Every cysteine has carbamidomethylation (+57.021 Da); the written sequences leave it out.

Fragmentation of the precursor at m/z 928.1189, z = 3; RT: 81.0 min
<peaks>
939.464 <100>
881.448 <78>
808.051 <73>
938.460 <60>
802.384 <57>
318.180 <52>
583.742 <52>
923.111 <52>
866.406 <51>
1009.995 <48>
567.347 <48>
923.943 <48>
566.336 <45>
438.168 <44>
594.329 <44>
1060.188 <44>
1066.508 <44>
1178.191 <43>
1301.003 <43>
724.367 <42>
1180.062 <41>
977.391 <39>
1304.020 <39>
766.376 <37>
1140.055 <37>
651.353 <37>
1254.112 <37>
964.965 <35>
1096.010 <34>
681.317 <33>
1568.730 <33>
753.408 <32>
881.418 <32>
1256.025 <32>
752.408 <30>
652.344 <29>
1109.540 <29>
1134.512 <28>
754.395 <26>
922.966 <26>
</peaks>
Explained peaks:
ion	m/z
int(FGL)	318.180
a5+	566.336
b5+	594.329
b6+	651.353
y6+	752.408
b7+	766.376
b15++	866.406
y7+	881.448
y8+	938.460
b19++	1066.508
b20++	1140.055
y21++	1180.062
b22++	1254.112
Match: LYFGLGDQHPMTLEEIGETFDLTR
Assignment confidence: good
PTMs: none
Molecular formula: C125H188N30O40S
Monoisotopic mass: 2781.3320 Da
Mass error: +1.0 ppm
Cleavages seen: 11 of 23
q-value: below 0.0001
Protein match: RNA polymerase primary sigma factor (rpoD, Q5ICN4)
Position in protein: 236-259
Taxon: Flavobacterium johnsoniae
Neutral mass: 2781.335 Da
Residues whose order the peaks leave open: L1-F3, G4-L5, Q8-E15, D21-L22, T23-R24

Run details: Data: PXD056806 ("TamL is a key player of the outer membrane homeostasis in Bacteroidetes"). The analysed material came from Flavobacterium johnsoniae. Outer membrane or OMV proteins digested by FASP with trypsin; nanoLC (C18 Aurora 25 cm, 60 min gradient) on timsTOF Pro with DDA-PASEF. Conditions of this sample: medium: CYE medium. Digestion enzyme: trypsin. Run on timsTOF Pro.